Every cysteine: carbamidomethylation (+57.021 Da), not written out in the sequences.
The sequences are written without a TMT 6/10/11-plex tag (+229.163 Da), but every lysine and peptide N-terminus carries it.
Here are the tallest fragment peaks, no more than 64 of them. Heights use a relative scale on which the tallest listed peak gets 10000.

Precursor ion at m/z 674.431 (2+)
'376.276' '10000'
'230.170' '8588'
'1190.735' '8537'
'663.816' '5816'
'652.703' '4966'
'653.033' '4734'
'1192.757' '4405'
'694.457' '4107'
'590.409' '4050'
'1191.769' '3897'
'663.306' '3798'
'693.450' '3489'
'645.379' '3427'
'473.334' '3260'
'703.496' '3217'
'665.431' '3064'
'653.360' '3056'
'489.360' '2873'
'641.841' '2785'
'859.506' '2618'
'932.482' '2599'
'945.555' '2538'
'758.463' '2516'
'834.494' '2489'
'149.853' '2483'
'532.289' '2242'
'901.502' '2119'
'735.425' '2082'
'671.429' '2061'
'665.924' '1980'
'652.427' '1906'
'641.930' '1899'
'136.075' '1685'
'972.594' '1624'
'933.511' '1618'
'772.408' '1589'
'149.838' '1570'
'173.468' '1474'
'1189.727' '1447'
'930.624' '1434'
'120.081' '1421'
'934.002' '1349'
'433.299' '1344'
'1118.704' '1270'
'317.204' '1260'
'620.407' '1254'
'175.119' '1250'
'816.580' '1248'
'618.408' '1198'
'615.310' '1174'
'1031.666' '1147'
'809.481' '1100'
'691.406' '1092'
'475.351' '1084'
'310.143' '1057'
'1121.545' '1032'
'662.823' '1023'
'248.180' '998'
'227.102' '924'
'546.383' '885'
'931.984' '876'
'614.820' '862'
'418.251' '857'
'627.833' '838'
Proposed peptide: STNIITIK
Confidence: 0.90
Molecular formula: C55[13C]8H112N12[15N]2O17
Calculated monoisotopic mass: 1346.8539 Da
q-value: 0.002
Order not fixed by the main ion series: none
Identified fragments: whole tag at 230.170, b1 at 317.204, y1 at 376.276, b2 at 418.251, y2 at 489.360, b3 at 532.289, y3 at 590.409, b4 at 645.379, precursor-H2O 2+ at 665.431, precursor-NH3 2+ at 665.924, y4 at 703.496, b5 at 758.463, y5 at 816.580, b6 at 859.506, y6 at 930.624, b7 at 972.594, y7 at 1031.666

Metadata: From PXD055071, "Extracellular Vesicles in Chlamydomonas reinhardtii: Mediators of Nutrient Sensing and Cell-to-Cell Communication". The sample originates from Chlamydomonas reinhardtii. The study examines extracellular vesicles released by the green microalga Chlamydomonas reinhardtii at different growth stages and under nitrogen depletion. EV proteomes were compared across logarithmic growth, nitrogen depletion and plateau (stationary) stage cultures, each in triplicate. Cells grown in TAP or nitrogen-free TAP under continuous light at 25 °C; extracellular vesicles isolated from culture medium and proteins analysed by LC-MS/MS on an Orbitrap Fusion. Experimental condition: material: extracellular vesicles from culture medium. Enzyme used for proteolysis: trypsin. Recorded with HCD fragmentation (instrument: Orbitrap Fusion).